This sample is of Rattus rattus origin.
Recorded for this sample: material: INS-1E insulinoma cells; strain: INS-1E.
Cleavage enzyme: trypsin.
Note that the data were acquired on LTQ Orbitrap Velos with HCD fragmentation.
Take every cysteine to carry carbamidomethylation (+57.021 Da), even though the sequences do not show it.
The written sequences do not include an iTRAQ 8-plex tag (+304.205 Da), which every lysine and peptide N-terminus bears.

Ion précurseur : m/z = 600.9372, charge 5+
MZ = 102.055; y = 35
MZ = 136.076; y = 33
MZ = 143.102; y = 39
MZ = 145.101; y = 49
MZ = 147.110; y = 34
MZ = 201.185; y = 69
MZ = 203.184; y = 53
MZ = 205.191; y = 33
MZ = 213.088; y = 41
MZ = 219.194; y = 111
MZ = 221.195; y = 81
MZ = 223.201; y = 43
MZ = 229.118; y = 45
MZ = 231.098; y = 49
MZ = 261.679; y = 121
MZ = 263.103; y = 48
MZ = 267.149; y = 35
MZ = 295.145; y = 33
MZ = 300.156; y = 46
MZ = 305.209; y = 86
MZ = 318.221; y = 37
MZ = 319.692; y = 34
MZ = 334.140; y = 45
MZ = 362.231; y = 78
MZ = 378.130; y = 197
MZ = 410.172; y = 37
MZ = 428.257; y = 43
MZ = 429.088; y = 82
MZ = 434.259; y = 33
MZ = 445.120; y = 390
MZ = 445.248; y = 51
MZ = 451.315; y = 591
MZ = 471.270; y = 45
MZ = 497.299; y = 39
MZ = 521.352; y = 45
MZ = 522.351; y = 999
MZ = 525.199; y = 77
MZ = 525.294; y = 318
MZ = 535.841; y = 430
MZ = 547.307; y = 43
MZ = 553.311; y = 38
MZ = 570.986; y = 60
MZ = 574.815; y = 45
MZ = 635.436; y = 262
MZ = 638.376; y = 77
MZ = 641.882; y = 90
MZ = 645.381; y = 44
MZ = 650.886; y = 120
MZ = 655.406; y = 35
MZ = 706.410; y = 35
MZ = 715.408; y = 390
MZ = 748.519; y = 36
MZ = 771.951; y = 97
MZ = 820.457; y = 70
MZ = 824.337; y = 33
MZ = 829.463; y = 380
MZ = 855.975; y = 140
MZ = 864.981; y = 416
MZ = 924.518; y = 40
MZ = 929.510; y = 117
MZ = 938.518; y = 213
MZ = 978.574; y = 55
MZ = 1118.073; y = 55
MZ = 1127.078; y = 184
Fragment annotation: y1 +K at 451.32 | y2 +A at 522.35 | y2^2 at 261.68 | y3 +L at 635.44 | y3^2 at 318.22 | y4 +L at 748.52 | y6 +DD at 978.57 | b1 +G at 362.23 | b2 +Y at 525.29 | b3 +I at 638.38 | b4^2 +K at 535.84 | b6^2 +ET at 650.89 | b7^2 +E at 715.41 | b8^2 +L at 771.95 | b9^2 +D at 829.46 | b10^2 +A at 864.98 | b11^2 +F at 938.52 | b14^2 +FDD at 1127.08 | b6-18^2 at 641.88 | b7-18^2 at 706.41 | b9-18^2 at 820.46 | b10-18^2 at 855.98 | b11-18^2 at 929.51 | b14-18^2 at 1118.07 | a2 at 497.30 | int(ET-18) at 213.09 | int(LD) at 229.12 | int(ET) at 231.10 | int(FD) at 263.10 | int(FF-28) at 267.15 | int(FF) at 295.15 | int(LDA) at 300.16 | int(DAF) at 334.14 | int(FDD) at 378.13 | int(FFD) at 410.17 | int(FFDD) at 525.20 | Imm-E at 102.06 | Imm-Y at 136.08 | tag ion at 305.21
Sequence: GYIKETELDAFFDDLLAK
Posterior probability: 99%
Close rivals: none close
Mods: only the fixed ones; Chemical formula: C118[13C]21H218N29[15N]3O40; Calculated mass: 2999.6624 Da; Mass error: -4.2 ppm; Cleavages seen: 15 of 17; From protein: Secretagogin (Scgn, Q6R556); Residues: 30-47; Order not fixed by the main ion series: E5-T6